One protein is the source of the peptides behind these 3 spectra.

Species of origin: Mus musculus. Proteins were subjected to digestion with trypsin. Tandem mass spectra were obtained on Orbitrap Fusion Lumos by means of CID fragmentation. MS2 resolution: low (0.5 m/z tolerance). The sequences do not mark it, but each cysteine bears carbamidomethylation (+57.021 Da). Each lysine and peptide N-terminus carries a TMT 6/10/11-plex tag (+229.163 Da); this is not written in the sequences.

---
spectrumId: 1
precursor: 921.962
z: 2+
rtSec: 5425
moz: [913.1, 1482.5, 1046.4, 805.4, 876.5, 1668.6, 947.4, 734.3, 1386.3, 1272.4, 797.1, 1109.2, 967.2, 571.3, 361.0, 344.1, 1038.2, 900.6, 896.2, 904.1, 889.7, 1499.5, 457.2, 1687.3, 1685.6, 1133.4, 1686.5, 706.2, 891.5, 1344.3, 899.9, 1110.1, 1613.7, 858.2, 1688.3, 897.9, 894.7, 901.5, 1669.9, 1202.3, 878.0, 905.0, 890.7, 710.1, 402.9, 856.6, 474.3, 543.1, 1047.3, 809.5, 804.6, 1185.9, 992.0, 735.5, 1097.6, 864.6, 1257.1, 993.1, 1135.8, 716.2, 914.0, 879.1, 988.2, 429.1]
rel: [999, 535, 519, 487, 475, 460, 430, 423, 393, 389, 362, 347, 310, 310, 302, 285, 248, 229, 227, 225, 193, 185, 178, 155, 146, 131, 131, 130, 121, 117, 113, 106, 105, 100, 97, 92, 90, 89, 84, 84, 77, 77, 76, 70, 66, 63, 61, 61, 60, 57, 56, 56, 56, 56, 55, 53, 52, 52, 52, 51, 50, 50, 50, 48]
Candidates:
#1 NLNYAAAVSSFDADR (99%)
Fragment ions:
344.1: b1
361.0: y3
429.1: a2
457.2: b2
543.1: a3
571.3: b3
706.2: a4
710.1: y6
716.2: b4-H2O
734.3: b4
735.5: b4 isotope
797.1: y7
805.4: b5
858.2: b6-H2O
876.5: b6
878.0: y8-H2O
896.2: y8
913.1: precursor-H2O++
947.4: b7
967.2: y9
1038.2: y10
1046.4: b8
1047.3: b8 isotope
1109.2: y11
1110.1: y11 isotope
1133.4: b9
1202.3: b10-H2O
1272.4: y12
1386.3: y13
1482.5: b12
1499.5: y14
1668.6: b14

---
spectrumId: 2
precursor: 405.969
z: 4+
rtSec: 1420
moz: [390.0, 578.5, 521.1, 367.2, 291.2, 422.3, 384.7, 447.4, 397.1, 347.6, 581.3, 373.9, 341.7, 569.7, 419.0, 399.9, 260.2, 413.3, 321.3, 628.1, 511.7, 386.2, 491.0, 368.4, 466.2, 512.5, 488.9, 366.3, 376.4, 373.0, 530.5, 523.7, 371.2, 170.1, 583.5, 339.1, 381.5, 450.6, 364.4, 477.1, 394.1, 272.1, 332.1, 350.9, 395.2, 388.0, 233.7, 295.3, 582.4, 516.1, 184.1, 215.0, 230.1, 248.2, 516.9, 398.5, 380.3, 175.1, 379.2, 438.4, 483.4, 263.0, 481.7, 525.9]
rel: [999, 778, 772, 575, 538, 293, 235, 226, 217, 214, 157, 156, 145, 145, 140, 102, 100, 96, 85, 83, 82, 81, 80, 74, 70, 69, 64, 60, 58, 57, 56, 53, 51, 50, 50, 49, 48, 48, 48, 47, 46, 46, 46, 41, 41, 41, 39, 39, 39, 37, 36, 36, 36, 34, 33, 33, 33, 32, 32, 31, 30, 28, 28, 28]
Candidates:
#1 HVDFDHVNRPR (99%)
Fragment ions:
175.1: y1
291.2: b3++
321.3: y5++
347.6: y8+++
367.2: b1
368.4: b1 isotope
386.2: y9+++
390.0: y6++
419.0: y10+++
422.3: b5++
447.4: y7++
466.2: b2
521.1: y8++
578.5: y9++
581.3: b3
582.4: b3 isotope
628.1: y10++

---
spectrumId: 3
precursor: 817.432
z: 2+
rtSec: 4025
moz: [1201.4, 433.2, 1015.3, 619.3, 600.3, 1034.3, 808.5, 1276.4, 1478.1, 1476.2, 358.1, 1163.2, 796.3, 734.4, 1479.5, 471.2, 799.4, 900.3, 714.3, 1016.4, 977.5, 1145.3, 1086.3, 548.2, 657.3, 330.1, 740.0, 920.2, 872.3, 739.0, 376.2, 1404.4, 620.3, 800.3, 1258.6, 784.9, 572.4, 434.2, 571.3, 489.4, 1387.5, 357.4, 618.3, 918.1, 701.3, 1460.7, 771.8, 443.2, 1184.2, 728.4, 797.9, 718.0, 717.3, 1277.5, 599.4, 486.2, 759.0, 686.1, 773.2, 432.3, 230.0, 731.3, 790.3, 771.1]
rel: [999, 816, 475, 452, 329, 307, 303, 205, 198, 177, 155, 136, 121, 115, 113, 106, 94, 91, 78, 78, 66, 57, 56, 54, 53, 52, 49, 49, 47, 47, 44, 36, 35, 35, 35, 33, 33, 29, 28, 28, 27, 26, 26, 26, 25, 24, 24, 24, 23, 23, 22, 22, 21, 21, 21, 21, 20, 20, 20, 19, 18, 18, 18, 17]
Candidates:
#1 QIEGGWDADGK (99%)
Fragment ions:
330.1: a1
358.1: b1
376.2: y1
433.2: y2
434.2: y2 isotope
443.2: a2
471.2: b2
489.4: y7++
548.2: y3
572.4: a3
600.3: b3
619.3: y4
620.3: y4 isotope
657.3: b4
714.3: b5
717.3: y5-NH3
734.4: y5
808.5: precursor-H2O++
900.3: b6
920.2: y6
977.5: y7
1015.3: b7
1034.3: y8
1201.4: b9
1276.4: y10
1277.5: y10 isotope

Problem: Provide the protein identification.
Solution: Lactase/phlorizin hydrolase (Lct, F8VPT3).